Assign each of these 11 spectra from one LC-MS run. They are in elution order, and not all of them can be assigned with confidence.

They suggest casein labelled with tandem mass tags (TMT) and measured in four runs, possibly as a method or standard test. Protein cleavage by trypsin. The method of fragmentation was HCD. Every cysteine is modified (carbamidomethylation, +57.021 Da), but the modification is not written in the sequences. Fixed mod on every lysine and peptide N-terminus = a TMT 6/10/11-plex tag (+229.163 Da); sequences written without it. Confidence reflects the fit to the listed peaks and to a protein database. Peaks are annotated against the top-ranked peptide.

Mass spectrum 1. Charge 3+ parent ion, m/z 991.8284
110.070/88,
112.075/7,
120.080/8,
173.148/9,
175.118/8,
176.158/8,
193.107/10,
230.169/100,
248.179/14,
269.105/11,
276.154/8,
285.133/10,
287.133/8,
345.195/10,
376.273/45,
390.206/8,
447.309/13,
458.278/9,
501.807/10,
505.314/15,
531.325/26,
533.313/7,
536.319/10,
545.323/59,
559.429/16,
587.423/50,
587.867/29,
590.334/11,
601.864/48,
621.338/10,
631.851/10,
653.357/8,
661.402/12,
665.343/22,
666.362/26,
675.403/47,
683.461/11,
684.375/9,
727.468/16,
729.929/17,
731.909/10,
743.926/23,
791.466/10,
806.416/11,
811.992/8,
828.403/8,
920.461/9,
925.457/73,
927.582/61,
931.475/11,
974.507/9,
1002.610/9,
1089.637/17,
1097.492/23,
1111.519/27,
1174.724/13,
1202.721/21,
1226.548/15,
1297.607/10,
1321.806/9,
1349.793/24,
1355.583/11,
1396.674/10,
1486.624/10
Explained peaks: [(376.273, "y1 +K"), (505.314, "y2 +E"), (665.343, "y3 +C"), (828.403, "y4 +Y"), (925.457, "y5 +P"), (1111.519, "y7 +GE"), (1226.548, "y8 +D"), (1355.583, "y9 +E"), (1486.624, "y10 +M"), (587.423, "b1 +K"), (1002.610, "b5"), (501.807, "b5^2"), (1089.637, "b6 +S"), (545.323, "b6^2"), (1202.721, "b7 +L"), (601.864, "b7^2"), (1349.793, "b8 +F"), (675.403, "b8^2"), (743.926, "b9^2 +H"), (931.475, "b12^2 +MED"), (536.319, "b6-H2O^2"), (559.429, "a1"), (1174.724, "a7"), (269.105, "int. HM"), (285.133, "int. FH"), (110.070, "imm(H)"), (120.080, "imm(F)"), (230.169, "intact tag")]
Peptide call: KPFGNSLFHMEDGEPYCEK selected as M+1
Posterior probability: 99%
Molecular formula: C125[13C]12H205N28[15N]3O38S2
Precursor neutral mass: 2972.463 Da (M+1 peak)

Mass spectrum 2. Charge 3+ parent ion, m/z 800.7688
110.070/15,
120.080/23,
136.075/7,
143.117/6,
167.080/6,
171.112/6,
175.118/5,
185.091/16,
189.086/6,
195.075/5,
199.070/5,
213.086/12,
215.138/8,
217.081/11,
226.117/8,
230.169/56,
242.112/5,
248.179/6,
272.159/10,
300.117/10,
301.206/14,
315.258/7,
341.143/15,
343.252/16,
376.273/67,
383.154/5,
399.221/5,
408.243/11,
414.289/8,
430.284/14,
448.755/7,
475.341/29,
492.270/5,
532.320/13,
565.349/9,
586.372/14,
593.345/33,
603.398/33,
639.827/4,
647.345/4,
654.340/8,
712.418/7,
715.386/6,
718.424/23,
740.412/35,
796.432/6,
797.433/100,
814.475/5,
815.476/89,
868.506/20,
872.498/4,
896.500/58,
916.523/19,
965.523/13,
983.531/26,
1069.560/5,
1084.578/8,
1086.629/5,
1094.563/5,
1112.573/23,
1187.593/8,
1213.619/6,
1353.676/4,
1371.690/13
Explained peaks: [(376.273, "y1 +K"), (475.341, "y2 +V"), (603.398, "y3 +Q"), (718.424, "y4 +D"), (815.476, "y5 +P"), (408.243, "y5^2"), (916.523, "y6 +T"), (1086.629, "y8 +GL"), (343.252, "b1 +L"), (430.284, "b2 +S"), (593.345, "b3 +Y"), (740.412, "b4 +F"), (797.433, "b5 +G"), (896.500, "b6 +V"), (983.531, "b7 +S"), (1112.573, "b8 +E"), (1213.619, "b9 +T"), (1371.690, "b11 +TG"), (586.372, "y3-NH3"), (965.523, "b7-H2O"), (1094.563, "b8-H2O"), (1353.676, "b11-H2O"), (315.258, "a1"), (565.349, "a3"), (712.418, "a4"), (868.506, "a6"), (1084.578, "a8"), (143.117, "int. GL-CO"), (171.112, "int. GL"), (185.091, "int. PD-CO"), (189.086, "int. SE-CO"), (199.070, "int. SE-H2O"), (213.086, "int. PD"), (215.138, "int. LT"), (217.081, "int. SE"), (272.159, "int. TGL"), (341.143, "int. PDQ"), (120.080, "imm(F)"), (136.075, "imm(Y)"), (230.169, "intact tag")]
Peptide call: LSYFGVSETTGLTPDQVK
Posterior probability: 99%
Molecular formula: C103[13C]8H176N22[15N]2O34
Precursor neutral mass: 2399.285 Da
Peptide ends: one end was not made by the enzyme

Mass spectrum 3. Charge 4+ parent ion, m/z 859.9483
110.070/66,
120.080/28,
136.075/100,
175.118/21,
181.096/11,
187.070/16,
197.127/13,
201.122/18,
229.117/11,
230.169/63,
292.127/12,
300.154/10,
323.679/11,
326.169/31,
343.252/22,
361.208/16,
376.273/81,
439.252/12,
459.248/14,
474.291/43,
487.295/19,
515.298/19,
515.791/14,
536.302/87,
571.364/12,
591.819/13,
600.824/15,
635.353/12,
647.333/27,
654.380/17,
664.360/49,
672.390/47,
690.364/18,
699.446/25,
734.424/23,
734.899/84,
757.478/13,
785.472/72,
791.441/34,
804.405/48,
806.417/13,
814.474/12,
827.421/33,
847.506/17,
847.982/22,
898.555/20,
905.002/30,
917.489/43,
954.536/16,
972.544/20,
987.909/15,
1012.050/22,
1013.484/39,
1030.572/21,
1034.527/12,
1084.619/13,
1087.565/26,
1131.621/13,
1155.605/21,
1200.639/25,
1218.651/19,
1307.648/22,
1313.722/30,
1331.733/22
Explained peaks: [(376.273, "y1 +K"), (536.302, "y2 +C"), (664.360, "y3 +Q"), (827.421, "y4 +Y"), (1013.484, "y6 +GE"), (343.252, "b1 +I"), (474.291, "b2 +M"), (690.364, "b4 +SE"), (804.405, "b5 +N"), (917.489, "b6 +L"), (1030.572, "b7 +L"), (1131.621, "b8 +T"), (1218.651, "b9 +S"), (1331.733, "b10 +I"), (734.899, "b11^2 +H"), (791.441, "b12^2 +I"), (847.982, "b13^2 +L"), (905.002, "b14^2 +N"), (954.536, "b15^2 +V"), (1012.050, "b16^2 +D"), (1155.605, "b19^2 +TAD"), (647.333, "y3-NH3"), (1200.639, "b9-H2O"), (1313.722, "b10-H2O"), (187.070, "int. AD"), (201.122, "int. SI"), (229.117, "int. DI"), (292.127, "int. YQ"), (300.154, "int. ADI"), (110.070, "imm(H)"), (136.075, "imm(Y)"), (230.169, "intact tag")]
Peptide call: IMSENLLTSIHILNVDTADIGEYQCK selected as M+1
Posterior probability: 99%
Molecular formula: C144[13C]8H249N35[15N]2O48S2
Precursor neutral mass: 3435.764 Da (M+1 peak)

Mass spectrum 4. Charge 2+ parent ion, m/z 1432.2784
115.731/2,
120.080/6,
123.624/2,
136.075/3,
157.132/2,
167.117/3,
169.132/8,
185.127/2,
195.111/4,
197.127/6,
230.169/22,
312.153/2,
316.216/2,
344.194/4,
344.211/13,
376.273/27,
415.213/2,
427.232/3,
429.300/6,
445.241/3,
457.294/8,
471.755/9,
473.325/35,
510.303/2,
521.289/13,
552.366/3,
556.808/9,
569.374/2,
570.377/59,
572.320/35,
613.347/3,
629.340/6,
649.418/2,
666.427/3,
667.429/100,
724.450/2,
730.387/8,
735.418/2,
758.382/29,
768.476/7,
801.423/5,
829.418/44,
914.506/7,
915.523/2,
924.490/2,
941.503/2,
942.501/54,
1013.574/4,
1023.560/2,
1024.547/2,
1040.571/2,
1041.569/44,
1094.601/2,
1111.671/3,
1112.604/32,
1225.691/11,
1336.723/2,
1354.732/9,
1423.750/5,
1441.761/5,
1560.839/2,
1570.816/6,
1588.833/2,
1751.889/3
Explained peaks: [(376.273, "y1 +K"), (473.325, "y2 +P"), (570.377, "y3 +P"), (667.429, "y4 +P"), (768.476, "y5 +T"), (1111.671, "y8 +PVF"), (344.211, "b1 +N"), (457.294, "b2 +I"), (572.320, "b3 +D"), (629.340, "b4 +G"), (758.382, "b5 +E"), (829.418, "b6 +A"), (942.501, "b7 +L"), (1041.569, "b8 +V"), (1112.604, "b9 +A"), (1225.691, "b10 +I"), (1354.732, "b11 +E"), (1441.761, "b12 +S"), (1588.833, "b13 +F"), (1751.889, "b14 +Y"), (552.366, "y3-H2O"), (649.418, "y4-H2O"), (924.490, "b7-H2O"), (1023.560, "b8-H2O"), (1024.547, "b8-NH3"), (1094.601, "b9-H2O"), (1336.723, "b11-H2O"), (1423.750, "b12-H2O"), (1570.816, "b13-H2O"), (316.216, "a1"), (429.300, "a2"), (730.387, "a5"), (801.423, "a6"), (914.506, "a7"), (1013.574, "a8"), (1560.839, "a13"), (157.132, "int. AL-CO"), (167.117, "int. PP-CO"), (169.132, "int. PV-CO"), (185.127, "int. AL"), (195.111, "int. PP"), (197.127, "int. PV"), (344.194, "int. PVF"), (445.241, "int. PVFT"), (120.080, "imm(F)"), (136.075, "imm(Y)"), (230.169, "intact tag")]
Peptide call: NIDGEALVAIESFYPVFTPPPK selected as M+1
Posterior probability: 99%
Molecular formula: C130[13C]8H210N26[15N]2O37
Precursor neutral mass: 2862.542 Da (M+1 peak)

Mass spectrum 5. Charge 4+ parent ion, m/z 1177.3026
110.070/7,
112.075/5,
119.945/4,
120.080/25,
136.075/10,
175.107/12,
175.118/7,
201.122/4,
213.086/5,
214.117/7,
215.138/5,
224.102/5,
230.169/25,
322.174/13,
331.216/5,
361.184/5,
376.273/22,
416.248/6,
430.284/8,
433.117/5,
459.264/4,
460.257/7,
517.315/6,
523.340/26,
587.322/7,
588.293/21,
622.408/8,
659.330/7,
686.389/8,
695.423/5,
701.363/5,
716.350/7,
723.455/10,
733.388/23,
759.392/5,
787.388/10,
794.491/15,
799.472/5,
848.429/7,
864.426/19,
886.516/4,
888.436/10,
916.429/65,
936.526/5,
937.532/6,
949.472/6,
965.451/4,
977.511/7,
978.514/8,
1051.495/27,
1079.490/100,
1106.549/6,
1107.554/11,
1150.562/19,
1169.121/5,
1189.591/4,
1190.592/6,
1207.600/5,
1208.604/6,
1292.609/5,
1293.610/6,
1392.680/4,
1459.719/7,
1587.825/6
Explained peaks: [(175.118, "y1 +R"), (459.264, "y4 +ANV"), (587.322, "y5 +Q"), (686.389, "y6 +V"), (799.472, "y7 +L"), (936.526, "y8 +H"), (331.216, "b1 +T"), (517.315, "b3 +SV"), (733.388, "b5 +SE"), (864.426, "b6 +M"), (977.511, "b7 +L"), (1106.549, "b8 +E"), (1207.600, "b9 +T"), (460.257, "y8-NH3^2"), (1189.591, "b9-H2O"), (361.184, "int. FVN"), (433.117, "int. SDDD"), (110.070, "imm(H)"), (120.080, "imm(F)"), (230.169, "intact tag"), (937.532, "y8 13C"), (978.514, "b7 13C"), (1107.554, "b8 13C"), (1190.592, "b9-H2O 13C"), (1208.604, "b9 13C")]
Peptide call: TSVSEMLETLSDDDFVNVASFNSNAQDVSCFQHLVQANVR selected as M+3
Posterior probability: 55%
Lower-ranked matches: TSVSEMLETLSDDDFVN(+0.98)VASFNSNAQDVSCFQHLVQANVR selected as M+2 (10%); TSVSEMLETLSDDDFVNVASFNSNAQDVSCFQ(+0.98)HLVQANVR selected as M+2 (10%); TSVSEMLETLSDDDFVNVASFN(+0.98)SNAQDVSCFQHLVQANVR selected as M+2 (5%)
Precursor neutral mass: 4705.181 Da (M+3 peak)

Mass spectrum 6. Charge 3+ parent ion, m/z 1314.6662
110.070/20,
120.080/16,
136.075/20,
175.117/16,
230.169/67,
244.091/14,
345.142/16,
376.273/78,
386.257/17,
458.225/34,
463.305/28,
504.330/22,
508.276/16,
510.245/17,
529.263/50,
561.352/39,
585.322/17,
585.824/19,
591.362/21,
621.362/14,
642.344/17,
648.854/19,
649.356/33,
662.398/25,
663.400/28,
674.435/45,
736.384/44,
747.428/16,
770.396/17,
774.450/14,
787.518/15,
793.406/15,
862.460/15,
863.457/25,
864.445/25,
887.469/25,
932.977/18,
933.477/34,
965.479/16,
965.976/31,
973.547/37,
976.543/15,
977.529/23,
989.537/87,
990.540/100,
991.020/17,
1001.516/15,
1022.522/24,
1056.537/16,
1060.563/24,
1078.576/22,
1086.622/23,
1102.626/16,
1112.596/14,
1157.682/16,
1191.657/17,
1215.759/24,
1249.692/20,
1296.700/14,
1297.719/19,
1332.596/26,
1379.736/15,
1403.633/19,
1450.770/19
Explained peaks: [(376.273, "y1 +K"), (463.305, "y2 +S"), (591.362, "y3 +Q"), (662.398, "y4 +A"), (989.537, "y7 +PTE"), (1102.626, "y8 +L"), (887.469, "b6"), (1001.516, "b7 +N"), (1296.700, "b10 +PVV"), (648.854, "b10^2"), (120.080, "imm(F)"), (136.075, "imm(Y)"), (230.169, "intact tag"), (649.356, "b10^2 13C"), (663.400, "y4 13C"), (990.540, "y7 13C")]
Peptide call: SAIRDDNPVVMLENELM(+15.99)YGVAFELPTEAQSK selected as M+1
Posterior probability: 45%
Lower-ranked matches: SAIRDDNPVVM(+15.99)LENELMYGVAFELPTEAQSK selected as M+1 (40%)
Precursor neutral mass: 3940.977 Da (M+1 peak)

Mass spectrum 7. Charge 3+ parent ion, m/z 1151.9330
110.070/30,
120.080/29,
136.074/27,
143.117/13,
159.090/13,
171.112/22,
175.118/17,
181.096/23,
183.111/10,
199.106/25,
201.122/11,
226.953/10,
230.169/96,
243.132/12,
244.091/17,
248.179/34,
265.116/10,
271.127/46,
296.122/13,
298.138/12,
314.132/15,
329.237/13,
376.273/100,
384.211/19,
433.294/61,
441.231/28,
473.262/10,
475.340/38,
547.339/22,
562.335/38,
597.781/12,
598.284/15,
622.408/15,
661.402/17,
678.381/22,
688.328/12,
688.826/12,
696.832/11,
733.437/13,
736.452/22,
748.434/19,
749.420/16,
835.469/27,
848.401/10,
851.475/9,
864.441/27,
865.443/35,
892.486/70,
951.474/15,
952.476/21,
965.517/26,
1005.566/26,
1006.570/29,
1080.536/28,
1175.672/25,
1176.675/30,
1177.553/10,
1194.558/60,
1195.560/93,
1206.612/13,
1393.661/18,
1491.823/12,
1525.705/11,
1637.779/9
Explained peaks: [(376.273, "y1 +K"), (433.294, "y2 +G"), (562.335, "y3 +E"), (661.402, "y4 +V"), (748.434, "y5 +S"), (835.469, "y6 +S"), (892.486, "y7 +G"), (1005.566, "y8 +L"), (1175.672, "y10 +GI"), (329.237, "b1 +V"), (547.339, "b3 +FA"), (678.381, "b4 +M"), (749.420, "b5 +A"), (864.441, "b6 +D"), (951.474, "b7 +S"), (1194.558, "b9 +QD"), (296.122, "int. DPT-H2O"), (314.132, "int. DPT"), (120.080, "imm(F)"), (230.169, "intact tag"), (865.443, "b6 13C"), (952.476, "b7 13C"), (1006.570, "y8 13C"), (1176.675, "y10 13C"), (1195.560, "b9 13C")]
Peptide call: VFAMADSQDPTMIGVAVDTVGILGSSVEGK selected as M+1
Posterior probability: 99%
Molecular formula: C145[13C]8H252N34[15N]2O49S2
Precursor neutral mass: 3452.777 Da (M+1 peak)

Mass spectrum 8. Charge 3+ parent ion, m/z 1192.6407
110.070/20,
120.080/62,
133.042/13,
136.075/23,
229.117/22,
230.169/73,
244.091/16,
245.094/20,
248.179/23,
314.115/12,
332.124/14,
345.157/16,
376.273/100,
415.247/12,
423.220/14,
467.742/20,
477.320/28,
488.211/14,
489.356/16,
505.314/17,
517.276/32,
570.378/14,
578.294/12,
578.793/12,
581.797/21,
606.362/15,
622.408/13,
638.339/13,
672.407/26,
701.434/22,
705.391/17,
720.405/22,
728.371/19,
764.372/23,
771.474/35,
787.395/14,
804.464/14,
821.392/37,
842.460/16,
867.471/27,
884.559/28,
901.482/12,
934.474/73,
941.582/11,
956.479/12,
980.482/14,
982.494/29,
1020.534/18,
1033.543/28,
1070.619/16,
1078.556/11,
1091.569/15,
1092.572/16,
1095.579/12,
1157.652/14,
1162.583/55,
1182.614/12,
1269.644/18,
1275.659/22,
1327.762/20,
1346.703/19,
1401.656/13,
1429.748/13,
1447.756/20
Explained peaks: [(376.273, "y1 +K"), (489.356, "y2 +L"), (415.247, "b2 +AN"), (728.371, "b5 +PSE"), (956.479, "b7 +LD"), (120.080, "imm(F)"), (230.169, "intact tag")]
Peptide call: ANPSELDQAEDLAFLVSVNESSVLNTLLK selected as M+1
Posterior probability: 60%
Precursor neutral mass: 3574.900 Da (M+1 peak)

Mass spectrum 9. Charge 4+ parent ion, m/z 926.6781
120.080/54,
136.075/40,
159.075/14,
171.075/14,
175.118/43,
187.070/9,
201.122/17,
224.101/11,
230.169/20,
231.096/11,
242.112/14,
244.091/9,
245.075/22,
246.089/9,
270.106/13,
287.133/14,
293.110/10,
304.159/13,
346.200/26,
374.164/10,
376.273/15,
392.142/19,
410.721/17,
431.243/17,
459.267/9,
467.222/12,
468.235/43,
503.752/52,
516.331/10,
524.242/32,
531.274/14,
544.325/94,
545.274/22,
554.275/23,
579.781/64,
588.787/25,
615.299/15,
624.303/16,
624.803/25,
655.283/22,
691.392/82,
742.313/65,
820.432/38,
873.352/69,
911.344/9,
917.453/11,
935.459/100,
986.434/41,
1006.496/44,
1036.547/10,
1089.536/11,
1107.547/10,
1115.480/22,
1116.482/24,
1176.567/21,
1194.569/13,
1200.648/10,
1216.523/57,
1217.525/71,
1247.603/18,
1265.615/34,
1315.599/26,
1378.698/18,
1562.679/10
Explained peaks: [(175.118, "y1 +R"), (304.159, "y2 +E"), (467.222, "y3 +Y"), (524.242, "y4 +G"), (655.283, "y5 +M"), (742.313, "y6 +S"), (873.352, "y7 +M"), (986.434, "y8 +I"), (1115.480, "y9 +E"), (1216.523, "y10 +T"), (1315.599, "y11 +V"), (431.243, "b2 +SN"), (544.325, "b3 +L"), (691.392, "b4 +F"), (820.432, "b5 +E"), (935.459, "b6 +D"), (1006.496, "b7 +A"), (1107.547, "b8 +T"), (1194.569, "b9 +S"), (1265.615, "b10 +A"), (1378.698, "b11 +L"), (287.133, "y2-NH3"), (917.453, "b6-H2O"), (1089.536, "b8-H2O"), (1176.567, "b9-H2O"), (1247.603, "b10-H2O"), (516.331, "a3"), (159.075, "int. SA"), (187.070, "int. DA"), (201.122, "int. VT"), (231.096, "int. TE"), (244.091, "int. EN"), (245.075, "int. ED"), (246.089, "int. NM"), (293.110, "int. YE"), (374.164, "int. TGQS"), (392.142, "int. FED"), (120.080, "imm(F)"), (136.075, "imm(Y)"), (230.169, "intact tag"), (1116.482, "y9 13C"), (1217.525, "y10 13C")]
Peptide call: SNLFEDATSALVTGQSYENMVTEIMSMGYER selected as M+1
Posterior probability: 95%
Molecular formula: C155[13C]4H249N38[15N]O56S3
Precursor neutral mass: 3702.683 Da (M+1 peak)

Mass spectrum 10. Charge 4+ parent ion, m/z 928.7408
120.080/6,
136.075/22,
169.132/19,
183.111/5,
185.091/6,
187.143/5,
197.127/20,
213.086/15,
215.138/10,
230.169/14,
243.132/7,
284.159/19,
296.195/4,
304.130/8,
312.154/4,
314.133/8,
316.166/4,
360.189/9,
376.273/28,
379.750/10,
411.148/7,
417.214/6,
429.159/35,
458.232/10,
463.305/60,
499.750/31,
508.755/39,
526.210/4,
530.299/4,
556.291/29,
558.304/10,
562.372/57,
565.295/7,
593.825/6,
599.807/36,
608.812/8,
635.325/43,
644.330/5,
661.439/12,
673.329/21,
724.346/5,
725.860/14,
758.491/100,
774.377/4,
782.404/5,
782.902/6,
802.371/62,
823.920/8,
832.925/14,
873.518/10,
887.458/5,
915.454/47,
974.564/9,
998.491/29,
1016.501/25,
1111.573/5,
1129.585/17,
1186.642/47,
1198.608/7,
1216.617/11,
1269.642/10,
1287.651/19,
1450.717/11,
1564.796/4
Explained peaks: [(376.273, "y1 +K"), (463.305, "y2 +S"), (562.372, "y3 +V"), (661.439, "y4 +V"), (758.491, "y5 +P"), (379.750, "y5^2"), (873.518, "y6 +D"), (974.564, "y7 +T"), (1186.642, "y9 +PD"), (593.825, "y9^2"), (558.304, "b4"), (673.329, "b5 +D"), (802.371, "b6 +E"), (915.454, "b7 +I"), (1016.501, "b8 +T"), (1129.585, "b9 +L"), (1216.617, "b10 +S"), (1287.651, "b11 +A"), (1450.717, "b12 +Y"), (998.491, "b8-H2O"), (1111.573, "b9-H2O"), (1198.608, "b10-H2O"), (1269.642, "b11-H2O"), (774.377, "a6"), (887.458, "a7"), (169.132, "int. PV-CO"), (185.091, "int. PD-CO"), (187.143, "int. IT-CO"), (197.127, "int. PV"), (213.086, "int. PD"), (215.138, "int. IT"), (243.132, "int. EI"), (296.195, "int. PVV"), (312.154, "int. DPV"), (314.133, "int. PDT"), (429.159, "int. PDTD"), (526.210, "int. PDTDP"), (136.075, "imm(Y)"), (230.169, "intact tag")]
Peptide call: GGVDDEITLSAYITM(+15.99)ALLESSLPDTDPVVSK selected as M+1
Posterior probability: 90%
Molecular formula: C157[13C]8H270N34[15N]2O57S
Precursor neutral mass: 3710.934 Da (M+1 peak)

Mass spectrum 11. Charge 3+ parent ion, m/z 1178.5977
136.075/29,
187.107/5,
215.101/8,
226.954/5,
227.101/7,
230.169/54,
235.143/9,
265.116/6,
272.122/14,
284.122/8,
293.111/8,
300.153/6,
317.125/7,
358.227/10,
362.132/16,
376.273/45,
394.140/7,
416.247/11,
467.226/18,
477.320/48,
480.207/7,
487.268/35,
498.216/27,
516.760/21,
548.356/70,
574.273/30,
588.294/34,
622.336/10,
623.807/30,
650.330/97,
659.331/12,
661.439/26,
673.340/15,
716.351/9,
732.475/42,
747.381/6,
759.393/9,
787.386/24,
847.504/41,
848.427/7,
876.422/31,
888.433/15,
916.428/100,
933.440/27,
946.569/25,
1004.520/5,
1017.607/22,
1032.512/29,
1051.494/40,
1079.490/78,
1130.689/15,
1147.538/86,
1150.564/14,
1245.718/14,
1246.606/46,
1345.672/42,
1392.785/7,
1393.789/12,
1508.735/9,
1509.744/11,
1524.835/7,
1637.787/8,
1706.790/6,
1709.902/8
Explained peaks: [(376.273, "y1 +K"), (477.320, "y2 +T"), (548.356, "y3 +A"), (661.439, "y4 +L"), (732.475, "y5 +A"), (847.504, "y6 +D"), (946.569, "y7 +V"), (1017.607, "y8 +A"), (1130.689, "y9 +L"), (1245.718, "y10 +D"), (1392.785, "y11 +F"), (358.227, "b1 +Q"), (487.268, "b2 +E"), (650.330, "b3 +Y"), (747.381, "b4 +P"), (876.422, "b5 +E"), (933.440, "b6 +G"), (1032.512, "b7 +V"), (1147.538, "b8 +D"), (1246.606, "b9 +V"), (1345.672, "b10 +V"), (1508.735, "b11 +Y"), (1637.787, "b12 +E"), (1706.790, "b13-H2O"), (622.336, "a3"), (848.427, "a5"), (1004.520, "a7"), (187.107, "int. SV"), (215.101, "int. VD"), (227.101, "int. PE"), (265.116, "int. EY-CO"), (272.122, "int. GVD"), (284.122, "int. PEG"), (293.111, "int. EY"), (300.153, "int. DLA"), (317.125, "int. GGAM"), (394.140, "int. MFD"), (498.216, "int. PEGVD"), (136.075, "imm(Y)"), (230.169, "intact tag"), (1393.789, "y11 13C"), (1509.744, "b11 13C")]
Peptide call: QEYPEGVDVVYESVGGAMFDLAVDALATK selected as M+2
Posterior probability: 99%
Molecular formula: C153[13C]8H249N33[15N]2O51S
Precursor neutral mass: 3532.771 Da (M+2 peak)